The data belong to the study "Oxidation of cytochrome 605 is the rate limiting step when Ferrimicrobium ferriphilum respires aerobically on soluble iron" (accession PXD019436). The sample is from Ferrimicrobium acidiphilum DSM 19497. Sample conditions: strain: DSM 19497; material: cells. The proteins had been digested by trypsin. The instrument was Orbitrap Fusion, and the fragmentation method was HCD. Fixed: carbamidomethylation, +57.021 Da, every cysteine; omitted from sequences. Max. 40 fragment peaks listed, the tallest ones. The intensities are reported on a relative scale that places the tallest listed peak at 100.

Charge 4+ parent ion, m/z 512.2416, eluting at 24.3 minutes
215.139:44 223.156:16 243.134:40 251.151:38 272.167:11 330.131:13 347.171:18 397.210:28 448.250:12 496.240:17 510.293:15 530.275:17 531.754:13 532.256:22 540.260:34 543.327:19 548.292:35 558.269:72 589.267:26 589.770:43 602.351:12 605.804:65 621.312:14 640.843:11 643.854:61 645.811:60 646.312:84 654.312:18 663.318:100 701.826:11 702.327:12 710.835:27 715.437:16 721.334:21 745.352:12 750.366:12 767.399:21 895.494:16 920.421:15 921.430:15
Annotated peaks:
| m/z | ion |
|---|---|
| 215.139 | EI-CO internal |
| 223.156 | a2+ |
| 243.134 | EI internal |
| 251.151 | b2+ |
| 397.210 | y3+ |
| 448.250 | y7++ |
| 510.293 | y4+ |
| 530.275 | a5+ |
| 540.260 | b5-H2O+ |
| 548.292 | y9++ |
| 558.269 | b5+ |
| 605.804 | y10++ |
| 654.312 | y11-H2O++ |
| 663.318 | y11++ |
| 721.334 | b6+ |
| 750.366 | y6-NH3+ |
| 767.399 | y6+ |
| 895.494 | y7+ |
Proposed sequence: LHGSYYDDAEKQEISYK 99%
PTMs: none | Mass error: -0.2 ppm | Bonds covered: 9 of 16 | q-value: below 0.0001 | Protein match: Probable membrane transporter protein (FEAC_19270, A0A0D8FVP8) | Neutral mass: 2044.937 Da | Residues the ladder does not order: L1-H2, G3-Y5, A9-E10, Q12-E13, S15-K17